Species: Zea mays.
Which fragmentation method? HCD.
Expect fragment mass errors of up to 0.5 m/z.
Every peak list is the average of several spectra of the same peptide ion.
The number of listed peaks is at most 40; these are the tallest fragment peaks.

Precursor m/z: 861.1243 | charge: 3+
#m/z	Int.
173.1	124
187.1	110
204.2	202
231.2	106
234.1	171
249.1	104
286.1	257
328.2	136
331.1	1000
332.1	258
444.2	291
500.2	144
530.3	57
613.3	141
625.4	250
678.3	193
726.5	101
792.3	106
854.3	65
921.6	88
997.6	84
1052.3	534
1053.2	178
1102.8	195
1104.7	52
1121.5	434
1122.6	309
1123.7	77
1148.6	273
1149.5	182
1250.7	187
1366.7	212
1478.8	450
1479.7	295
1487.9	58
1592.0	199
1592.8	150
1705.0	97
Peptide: FMVTPSTLLILDEPTNHLDIPSK
P(correct): 90%
Modified residues: none; Elemental formula: C117H189N27O36S; Theoretical neutral mass: 2580.3509 Da; Cleavages seen: 10 of 22
Annotation: 234.1: y2, 331.1: y3, 444.2: y4, 792.3: y7-NH3, 1052.3: y19^2, 1102.8: y20^2, 1104.7: y10-NH3, 1121.5: y10, 1122.6: y10 iso1, 1250.7: y11, 1478.8: y13, 1479.7: y13 iso1, 1592.0: y14, 1592.8: y14 iso1, 1705.0: y15